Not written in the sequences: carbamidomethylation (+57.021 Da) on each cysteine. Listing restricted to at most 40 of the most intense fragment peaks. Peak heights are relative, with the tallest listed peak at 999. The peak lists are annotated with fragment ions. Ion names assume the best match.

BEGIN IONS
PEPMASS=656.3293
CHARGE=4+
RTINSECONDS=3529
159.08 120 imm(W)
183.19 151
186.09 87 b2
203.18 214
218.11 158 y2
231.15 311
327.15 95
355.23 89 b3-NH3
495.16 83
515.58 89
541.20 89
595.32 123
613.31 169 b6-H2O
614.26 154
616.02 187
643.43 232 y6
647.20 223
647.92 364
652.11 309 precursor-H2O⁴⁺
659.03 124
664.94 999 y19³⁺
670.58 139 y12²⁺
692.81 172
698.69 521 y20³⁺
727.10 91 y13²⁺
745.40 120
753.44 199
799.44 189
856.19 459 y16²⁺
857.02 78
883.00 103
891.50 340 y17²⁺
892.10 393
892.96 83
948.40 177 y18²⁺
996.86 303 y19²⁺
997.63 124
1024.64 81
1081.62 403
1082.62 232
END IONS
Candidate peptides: {"QGWSATPIANGSLGHDIHHPRGDAK": "99%"}
Mods: none
Precursor error: +1.3 ppm
Explained intensity: 49%
Bond coverage: 10 of 24
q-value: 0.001
Measured neutral mass: 2621.288 Da
Peptide ends: one end was not made by the enzyme
Order not fixed by the main ion series: Q1-G2, W3-A5, N10-S12, G14-H19, P20-D23, A24-K25

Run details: Peptides were generated by digestion with trypsin. Run on Orbitrap Fusion, fragmented with HCD. Fragment tolerance: 0.5 m/z.